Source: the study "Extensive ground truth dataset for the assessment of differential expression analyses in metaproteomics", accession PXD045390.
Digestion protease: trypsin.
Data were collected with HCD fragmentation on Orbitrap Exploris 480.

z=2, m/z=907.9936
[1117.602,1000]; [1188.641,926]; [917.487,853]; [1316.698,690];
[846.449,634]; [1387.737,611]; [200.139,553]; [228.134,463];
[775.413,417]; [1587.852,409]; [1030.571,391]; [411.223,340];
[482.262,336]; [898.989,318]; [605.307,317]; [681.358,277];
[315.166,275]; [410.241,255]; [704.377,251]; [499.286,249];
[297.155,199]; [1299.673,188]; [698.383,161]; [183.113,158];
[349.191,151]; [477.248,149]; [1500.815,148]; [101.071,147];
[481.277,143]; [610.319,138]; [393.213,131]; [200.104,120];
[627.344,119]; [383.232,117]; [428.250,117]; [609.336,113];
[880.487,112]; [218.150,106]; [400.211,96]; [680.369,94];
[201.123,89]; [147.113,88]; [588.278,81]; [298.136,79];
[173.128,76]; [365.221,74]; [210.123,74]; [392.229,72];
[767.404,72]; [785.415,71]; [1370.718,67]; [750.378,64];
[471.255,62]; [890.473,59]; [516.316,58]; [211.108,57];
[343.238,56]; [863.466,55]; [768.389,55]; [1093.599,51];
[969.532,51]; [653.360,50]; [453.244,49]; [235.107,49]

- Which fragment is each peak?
  147.113: y(1) +K
218.150: y(2) +A
349.191: y(3) +M
477.248: y(4) +Q
605.307: y(5) +Q
704.377: y(6) +V
775.413: y(7) +A
846.449: y(8) +A
917.487: y(9) +A
1030.571: y(10) +L
1117.602: y(11) +S
1188.641: y(12) +A
1316.698: y(13) +Q
1387.737: y(14) +A
1500.815: y(15) +L
1587.852: y(16) +S
228.134: b(2) +QV
315.166: b(3) +S
428.250: b(4) +L
499.286: b(5) +A
627.344: b(6) +Q
698.383: b(7) +A
785.415: b(8) +S
969.532: b(10) +LA
201.123: y(2)-NH3
588.278: y(5)-NH3
1299.673: y(13)-NH3
1370.718: y(14)-NH3
210.123: b(2)-H2O
211.108: b(2)-NH3
297.155: b(3)-H2O
298.136: b(3)-NH3
410.241: b(4)-H2O
411.223: b(4)-NH3
481.277: b(5)-H2O
482.262: b(5)-NH3
609.336: b(6)-H2O
610.319: b(6)-NH3
680.369: b(7)-H2O
681.358: b(7)-NH3
767.404: b(8)-H2O
768.389: b(8)-NH3
880.487: b(9)-H2O
1093.599: b(12)-H2O
101.071: a(1)
200.139: a(2)
898.989: parent-H2O(2+)
200.104: internal AQ

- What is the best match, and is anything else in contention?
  {"QVSLAQASLAAAVQQMAK": "99%"}

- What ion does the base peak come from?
  Ion y(11) is the peak at m/z 1117.602: the last 11 residues (SLAAAVQQMAK), charge 1+.

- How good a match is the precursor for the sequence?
  Theoretical m/z 907.9933; mass error +0.3 ppm.